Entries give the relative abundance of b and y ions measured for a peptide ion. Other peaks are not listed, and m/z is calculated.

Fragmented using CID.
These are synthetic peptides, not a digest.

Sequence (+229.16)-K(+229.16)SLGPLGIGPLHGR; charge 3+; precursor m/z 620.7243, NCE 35
232.140 (5%) "y2", 290.172 (4%) "y5 2+", 294.218 (9%) "b1 2+", 318.682 (4%) "y6 2+"
337.734 (21%) "b2 2+", 369.199 (12%) "y3", 375.224 (5%) "y7 2+", 394.276 (42%) "b3 2+"
403.735 (5%) "y8 2+", 422.786 (47%) "b4 2+", 460.277 (5%) "y9 2+", 471.313 (21%) "b5 2+"
482.283 (14%) "y4", 508.804 (16%) "y10 2+", 527.855 (67%) "b6 2+", 537.314 (9%) "y11 2+"
556.366 (100%) "b7 2+", 579.336 (39%) "y5", 587.428 (23%) "b1", 593.856 (98%) "y12 2+"
612.908 (37%) "b8 2+", 636.358 (67%) "y6", 637.372 (21%) "y13 2+", 641.418 (67%) "b9 2+"
674.460 (5%) "b2", 689.945 (12%) "b10 2+", 746.487 (44%) "b11 2+", 749.442 (16%) "y7"
787.544 (11%) "b3", 806.463 (54%) "y8", 815.016 (25%) "b12 2+", 843.527 (51%) "b13 2+"
844.566 (30%) "b4", 919.547 (7%) "y9", 1016.600 (16%) "y10", 1054.703 (4%) "b6"
1073.621 (26%) "y11", 1111.724 (5%) "b7", 1186.705 (2%) "y12", 1224.808 (4%) "b8"
1273.738 (5%) "y13", 1281.829 (2%) "b9"

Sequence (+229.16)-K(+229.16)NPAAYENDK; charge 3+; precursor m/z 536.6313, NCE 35
262.140 (5%) "y2", 294.218 (4%) "b1 2+", 351.239 (11%) "b2 2+", 370.167 (1%) "y6 2+"
376.183 (23%) "y3", 399.766 (4%) "b3 2+", 435.284 (23%) "b4 2+", 454.211 (3%) "y8 2+"
470.803 (35%) "b5 2+", 505.225 (14%) "y4", 511.233 (7%) "y9 2+", 552.334 (28%) "b6 2+"
587.428 (2%) "b1", 616.856 (68%) "b7 2+", 668.289 (3%) "y5", 673.877 (35%) "b8 2+"
701.471 (4%) "b2", 731.391 (100%) "b9 2+", 739.326 (7%) "y6", 907.416 (3%) "y8"
940.598 (1%) "b5"

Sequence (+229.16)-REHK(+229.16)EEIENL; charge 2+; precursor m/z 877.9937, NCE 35
386.271 (5%) "b1", 515.314 (6%) "b2", 569.840 (21%) "b5 2+", 620.840 (5%) "y8 2+"
634.362 (34%) "b6 2+", 652.373 (4%) "b3", 690.904 (16%) "b7 2+", 746.357 (7%) "y6"
755.425 (51%) "b8 2+", 812.446 (100%) "b9 2+", 1009.631 (2%) "b4", 1103.615 (4%) "y7"
1138.673 (3%) "b5", 1240.673 (12%) "y8", 1267.716 (2%) "b6", 1369.716 (4%) "y9"
1380.800 (1%) "b7"

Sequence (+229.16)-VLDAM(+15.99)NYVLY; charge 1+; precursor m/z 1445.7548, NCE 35
442.323 (2%) "b2", 557.297 (28%) "y4", 628.387 (9%) "b4", 775.422 (6%) "b5"
889.412 (11%) "y7", 1052.528 (44%) "b7", 1117.523 (1%) "y9", 1151.597 (87%) "b8"
1264.681 (100%) "b9"

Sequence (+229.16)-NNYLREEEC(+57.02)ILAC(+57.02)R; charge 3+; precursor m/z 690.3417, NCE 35
316.681 (3%) "y5 2+", 335.150 (5%) "y2", 344.213 (10%) "b1", 406.187 (24%) "y3"
445.756 (24%) "b5 2+", 458.256 (25%) "b2", 510.277 (14%) "b6 2+", 519.271 (46%) "y4"
574.799 (43%) "b7 2+", 590.260 (2%) "y9 2+", 621.319 (38%) "b3", 632.355 (33%) "y5"
639.320 (84%) "b8 2+", 668.311 (79%) "y10 2+", 719.335 (76%) "b9 2+", 724.853 (13%) "y11 2+"
734.403 (41%) "b4", 775.877 (81%) "b10 2+", 792.385 (71%) "y6", 806.385 (19%) "y12 2+"
832.419 (90%) "b11 2+", 863.406 (27%) "y13 2+", 867.938 (100%) "b12 2+", 890.505 (3%) "b5"
921.428 (62%) "y7", 947.953 (59%) "b13 2+", 1019.547 (2%) "b6", 1050.471 (22%) "y8"
1148.590 (2%) "b7", 1179.513 (25%) "y9", 1277.632 (2%) "b8", 1550.747 (3%) "b10"
1734.868 (2%) "b12"

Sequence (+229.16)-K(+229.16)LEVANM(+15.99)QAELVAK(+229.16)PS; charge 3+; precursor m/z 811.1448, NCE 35
415.281 (11%) "b3 2+", 557.355 (11%) "b6 2+", 560.361 (11%) "y3", 587.428 (6%) "b1"
630.873 (11%) "b7 2+", 631.398 (50%) "y4", 659.866 (28%) "y10 2+", 694.902 (44%) "b8 2+"
700.512 (22%) "b2", 716.887 (28%) "y11 2+", 730.466 (100%) "y5", 752.406 (11%) "y12 2+"
794.942 (72%) "b10 2+", 829.555 (6%) "b3", 843.550 (22%) "y6", 851.484 (89%) "b11 2+"
866.461 (6%) "y14 2+", 901.018 (50%) "b12 2+", 928.623 (11%) "b4", 936.537 (33%) "b13 2+"
972.593 (22%) "y7", 999.660 (11%) "b5", 1043.630 (11%) "y8", 1115.166 (17%) "b14 2+"

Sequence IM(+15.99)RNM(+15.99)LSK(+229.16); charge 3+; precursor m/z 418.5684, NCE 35
232.158 (3%) "y2 2+", 261.127 (4%) "b2", 266.139 (3%) "b4 2+", 288.700 (3%) "y3 2+"
339.657 (43%) "b5 2+", 362.217 (8%) "y4 2+", 376.276 (47%) "y1", 396.199 (59%) "b6 2+"
439.715 (8%) "b7 2+", 463.308 (100%) "y2", 497.289 (43%) "y6 2+", 531.271 (5%) "b4"
570.807 (41%) "y7 2+", 576.392 (18%) "y3", 678.306 (11%) "b5"

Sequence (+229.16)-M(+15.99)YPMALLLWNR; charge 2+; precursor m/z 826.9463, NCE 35
289.162 (2%) "y2", 377.206 (19%) "b1", 475.241 (11%) "y3", 540.269 (22%) "b2"
557.315 (5%) "y9 2+", 588.325 (9%) "y4", 637.322 (2%) "b3", 638.847 (3%) "y10 2+"
701.409 (11%) "y5", 768.362 (5%) "b4", 814.493 (8%) "y6", 839.399 (10%) "b5"
885.531 (9%) "y7", 952.483 (17%) "b6", 1016.571 (5%) "y8", 1065.567 (15%) "b7"
1113.624 (100%) "y9", 1178.651 (19%) "b8", 1276.687 (44%) "y10", 1364.731 (3%) "b9"
1478.774 (8%) "b10"

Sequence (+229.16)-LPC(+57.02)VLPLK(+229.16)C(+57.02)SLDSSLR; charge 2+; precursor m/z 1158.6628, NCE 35
343.254 (6%) "b1", 462.267 (21%) "y4", 577.294 (2%) "y5", 600.338 (3%) "b3"
690.378 (1%) "y6", 699.406 (9%) "b4", 752.921 (4%) "y11 2+", 777.410 (2%) "y7"
809.463 (3%) "y12 2+", 812.490 (19%) "b5", 813.977 (4%) "b10 2+", 858.998 (2%) "y13 2+"
870.519 (1%) "b11 2+", 909.543 (1%) "b6", 928.033 (3%) "b12 2+", 937.441 (5%) "y8"
939.013 (1%) "y14 2+", 971.549 (1%) "b13 2+", 987.539 (100%) "y15 2+", 1015.065 (2%) "b14 2+"
1022.627 (3%) "b7", 1071.607 (5%) "b15 2+", 1294.699 (4%) "y9", 1379.885 (3%) "b8"
1407.783 (2%) "y10", 1504.835 (45%) "y11", 1539.916 (1%) "b9", 1617.920 (13%) "y12"
1626.948 (1%) "b10", 1716.988 (2%) "y13", 1740.032 (2%) "b11", 1855.059 (38%) "b12"
1877.019 (2%) "y14", 1942.091 (1%) "b13", 1974.071 (48%) "y15"